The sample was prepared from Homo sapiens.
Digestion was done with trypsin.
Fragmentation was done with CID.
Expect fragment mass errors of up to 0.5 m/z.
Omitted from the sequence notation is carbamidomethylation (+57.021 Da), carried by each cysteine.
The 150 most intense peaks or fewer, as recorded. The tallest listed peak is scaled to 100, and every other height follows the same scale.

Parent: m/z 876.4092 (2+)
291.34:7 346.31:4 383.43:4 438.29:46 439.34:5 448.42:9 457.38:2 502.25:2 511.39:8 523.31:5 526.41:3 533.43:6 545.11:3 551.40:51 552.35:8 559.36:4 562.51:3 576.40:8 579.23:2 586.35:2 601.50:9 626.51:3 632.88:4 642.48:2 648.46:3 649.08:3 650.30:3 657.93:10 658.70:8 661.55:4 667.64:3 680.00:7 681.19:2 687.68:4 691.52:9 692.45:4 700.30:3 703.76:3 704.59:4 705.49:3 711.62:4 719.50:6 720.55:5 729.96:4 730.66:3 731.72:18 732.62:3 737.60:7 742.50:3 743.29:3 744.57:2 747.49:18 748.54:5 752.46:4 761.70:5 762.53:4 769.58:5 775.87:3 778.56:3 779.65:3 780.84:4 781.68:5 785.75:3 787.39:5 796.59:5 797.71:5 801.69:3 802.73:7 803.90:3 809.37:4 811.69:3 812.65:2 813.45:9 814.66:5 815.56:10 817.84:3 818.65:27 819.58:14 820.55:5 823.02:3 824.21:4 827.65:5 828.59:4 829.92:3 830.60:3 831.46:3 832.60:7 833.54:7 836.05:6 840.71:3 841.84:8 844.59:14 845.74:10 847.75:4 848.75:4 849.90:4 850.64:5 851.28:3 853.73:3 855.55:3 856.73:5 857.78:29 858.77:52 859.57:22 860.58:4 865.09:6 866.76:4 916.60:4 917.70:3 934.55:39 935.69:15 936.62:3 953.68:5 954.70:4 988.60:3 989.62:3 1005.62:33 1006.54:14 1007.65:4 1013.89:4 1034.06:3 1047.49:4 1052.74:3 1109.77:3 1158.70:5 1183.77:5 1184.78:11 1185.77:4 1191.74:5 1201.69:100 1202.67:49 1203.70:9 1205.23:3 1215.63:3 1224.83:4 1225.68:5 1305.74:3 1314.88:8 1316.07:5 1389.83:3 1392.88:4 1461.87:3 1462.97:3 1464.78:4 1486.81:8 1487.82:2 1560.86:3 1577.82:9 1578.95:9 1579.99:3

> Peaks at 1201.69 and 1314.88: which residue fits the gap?
For a gap of 113.19, the match is leucine or isoleucine (L/I), with residue mass 113.08.

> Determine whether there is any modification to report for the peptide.
Yes. Reportable: formylation on the N-terminus and oxidation on M3.

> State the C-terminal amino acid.
Arginine, R.

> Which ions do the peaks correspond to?
291.34: b2, 438.29: b3, 439.34: b3 iso1, 448.42: y3, 533.43: b4-H2O, 551.40: b4, 552.35: b4 iso1, 576.40: y4, 601.50: y10^2, 648.46: b5, 657.93: y11^2, 691.52: y5, 692.45: y5 iso1, 719.50: a6, 731.72: y12^2, 747.49: b6, 748.54: b6 iso1, 818.65: b7, 934.55: y7, 935.69: y7 iso1, 988.60: y8-NH3, 1005.62: y8, 1006.54: y8 iso1, 1158.70: b10-H2O, 1184.78: y10-NH3, 1185.77: y10-NH3 iso1, 1201.69: y10, 1202.67: y10 iso1, 1314.88: y11, 1316.07: y11 iso1, 1461.87: y12, 1464.78: b12, 1577.82: b13, 1578.95: b13 iso1

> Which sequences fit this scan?
(+27.99)-YVM(+15.99)LPVADQDQCIR
How sure: 90%

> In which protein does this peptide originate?
Haptoglobin (HP, P00738), residues 298 to 311.

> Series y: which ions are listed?
y3, y4, y5, y7, y8, y10, y11 and y12.